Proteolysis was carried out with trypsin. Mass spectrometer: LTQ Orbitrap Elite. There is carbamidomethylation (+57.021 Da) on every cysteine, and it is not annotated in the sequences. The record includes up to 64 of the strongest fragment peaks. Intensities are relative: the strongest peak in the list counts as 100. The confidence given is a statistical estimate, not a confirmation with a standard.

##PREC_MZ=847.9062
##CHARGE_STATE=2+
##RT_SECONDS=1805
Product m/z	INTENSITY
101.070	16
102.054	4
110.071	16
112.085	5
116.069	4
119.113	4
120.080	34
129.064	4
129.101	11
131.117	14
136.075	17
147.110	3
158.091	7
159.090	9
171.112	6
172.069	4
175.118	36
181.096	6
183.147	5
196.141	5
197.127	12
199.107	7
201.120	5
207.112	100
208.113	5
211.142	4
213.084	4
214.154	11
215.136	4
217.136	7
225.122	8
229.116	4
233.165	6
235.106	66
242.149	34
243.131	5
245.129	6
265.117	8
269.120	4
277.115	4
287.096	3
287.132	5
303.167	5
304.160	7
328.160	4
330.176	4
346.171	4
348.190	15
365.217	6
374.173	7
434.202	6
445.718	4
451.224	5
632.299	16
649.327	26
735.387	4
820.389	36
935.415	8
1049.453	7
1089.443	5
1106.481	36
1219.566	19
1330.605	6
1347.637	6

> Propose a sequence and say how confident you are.
SFLQLGNDGNPTFER (prob. 0.99)

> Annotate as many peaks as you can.
y1 = 175.118, y2 = 304.160, y3 = 451.224, y5 = 649.327, y7 = 820.389, y8 = 935.415, y9 = 1049.453, y10 = 1106.481, y11 = 1219.566, b2 = 235.106, b3 = 348.190, y1-NH3 = 158.091, y2-NH3 = 287.132, y3-NH3 = 434.202, y5-NH3 = 632.299, y10-NH3 = 1089.443, y12-NH3 = 1330.605, b3-H2O = 330.176, a2 = 207.112, internal-LG = 171.112, internal-GN = 172.069, internal-PT-H2O = 181.096, internal-PT = 199.107, internal-LQ-CO = 214.154, internal-LQ = 242.149, internal-GNP = 269.120, internal-FE = 277.115, internal-GND = 287.096, internal-PTF = 346.171, immonium Q = 101.070, immonium E = 102.054, immonium R-NH3 = 112.085, immonium F = 120.080, a2 isotope = 208.113

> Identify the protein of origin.
Carbonic anhydrase 2 (CSKR_100863, A0A8T1M4I5, Clonorchis sinensis), residues 140 to 154 (other genes whose proteins hold it: 1).

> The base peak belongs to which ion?
At m/z 207.112: a2, corresponding to the first 2 residues (SF), charge 1+, minus CO.

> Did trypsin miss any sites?
No.